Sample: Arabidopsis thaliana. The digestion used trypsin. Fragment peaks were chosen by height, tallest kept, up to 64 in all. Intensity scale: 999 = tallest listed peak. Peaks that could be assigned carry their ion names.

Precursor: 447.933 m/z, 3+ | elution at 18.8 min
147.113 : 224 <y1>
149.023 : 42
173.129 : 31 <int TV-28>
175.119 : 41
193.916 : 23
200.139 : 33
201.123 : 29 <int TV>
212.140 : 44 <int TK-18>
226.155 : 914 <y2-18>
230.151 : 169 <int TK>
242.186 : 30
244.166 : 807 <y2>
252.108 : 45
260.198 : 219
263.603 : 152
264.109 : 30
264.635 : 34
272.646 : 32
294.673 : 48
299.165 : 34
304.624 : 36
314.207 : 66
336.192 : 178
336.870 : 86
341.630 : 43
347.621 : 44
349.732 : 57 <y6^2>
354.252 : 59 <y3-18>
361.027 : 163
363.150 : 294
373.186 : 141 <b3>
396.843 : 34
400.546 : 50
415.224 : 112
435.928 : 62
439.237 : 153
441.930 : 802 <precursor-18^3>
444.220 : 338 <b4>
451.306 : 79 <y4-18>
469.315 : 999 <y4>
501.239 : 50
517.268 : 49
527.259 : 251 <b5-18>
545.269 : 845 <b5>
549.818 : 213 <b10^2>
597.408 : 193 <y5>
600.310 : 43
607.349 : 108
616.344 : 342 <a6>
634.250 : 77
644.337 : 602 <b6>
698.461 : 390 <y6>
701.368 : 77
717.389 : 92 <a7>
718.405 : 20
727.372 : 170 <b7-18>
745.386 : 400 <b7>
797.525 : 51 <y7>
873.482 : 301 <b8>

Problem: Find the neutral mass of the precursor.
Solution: 1340.777 Da. Working: subtract the proton mass 1.00728 from the m/z, then multiply by 3.

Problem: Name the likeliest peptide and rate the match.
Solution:
1. RESATVTKPKPK - near certain

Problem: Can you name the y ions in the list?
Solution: y1, y2, y4, y5, y6 and y7.